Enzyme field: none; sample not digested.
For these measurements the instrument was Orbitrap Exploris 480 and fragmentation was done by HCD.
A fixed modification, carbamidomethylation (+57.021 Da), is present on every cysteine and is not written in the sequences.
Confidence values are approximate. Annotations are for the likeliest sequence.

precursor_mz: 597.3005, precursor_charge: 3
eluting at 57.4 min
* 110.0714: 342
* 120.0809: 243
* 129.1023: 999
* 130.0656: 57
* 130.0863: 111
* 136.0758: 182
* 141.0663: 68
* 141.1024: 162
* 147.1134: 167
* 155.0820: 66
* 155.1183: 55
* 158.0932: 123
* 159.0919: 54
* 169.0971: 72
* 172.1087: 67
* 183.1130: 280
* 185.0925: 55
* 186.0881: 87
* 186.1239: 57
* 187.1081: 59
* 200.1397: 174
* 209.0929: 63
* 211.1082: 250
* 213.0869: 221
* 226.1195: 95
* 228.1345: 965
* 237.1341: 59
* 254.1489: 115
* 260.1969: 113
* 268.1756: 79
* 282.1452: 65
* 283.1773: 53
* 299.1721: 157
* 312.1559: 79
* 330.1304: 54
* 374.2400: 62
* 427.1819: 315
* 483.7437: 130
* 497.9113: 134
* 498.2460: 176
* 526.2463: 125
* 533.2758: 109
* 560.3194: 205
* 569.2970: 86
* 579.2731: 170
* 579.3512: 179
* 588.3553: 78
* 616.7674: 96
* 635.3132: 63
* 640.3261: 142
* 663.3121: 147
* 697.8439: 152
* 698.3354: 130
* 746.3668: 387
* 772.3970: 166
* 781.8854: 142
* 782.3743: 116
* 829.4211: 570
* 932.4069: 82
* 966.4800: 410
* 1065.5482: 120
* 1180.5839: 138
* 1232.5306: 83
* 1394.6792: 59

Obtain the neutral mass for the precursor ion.
Neutral mass: 1788.880 Da; formula: (m/z − 1.00728) × 3.

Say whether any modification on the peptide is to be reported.
No, nothing to report.

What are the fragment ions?
110.0714: H immonium, 129.1023: y1-H2O, 130.0863: y1-NH3, 141.1024: internal AP-CO, 147.1134: y1, 155.0820: internal GP, 158.0932: internal NA-CO, 159.0919: W immonium, 169.0971: internal AP, 185.0925: internal PD-CO, 186.0881: internal NA, 200.1397: a2, 211.1082: b2-NH3, 213.0869: internal PD, 228.1345: b2, 237.1341: internal VH, 260.1969: y2, 282.1452: b3-NH3, 299.1721: b3, 312.1559: internal PDV, 330.1304: internal DVD, 374.2400: y3, 427.1819: internal PDVD, 483.7437: y8^2, 497.9113: y13^3, 498.2460: y13^3+i, 533.2758: y9^2, 560.3194: y4, 640.3261: y11^2, 663.3121: internal PDVDVH, 697.8439: y12^2, 746.3668: y13^2, 772.3970: y6, 781.8854: y14^2, 829.4211: y7, 966.4800: y8, 1065.5482: y9, 1180.5839: y10, 1394.6792: y12

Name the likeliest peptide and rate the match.
LNAPDVDVHGPDWNLK (prob. 99%)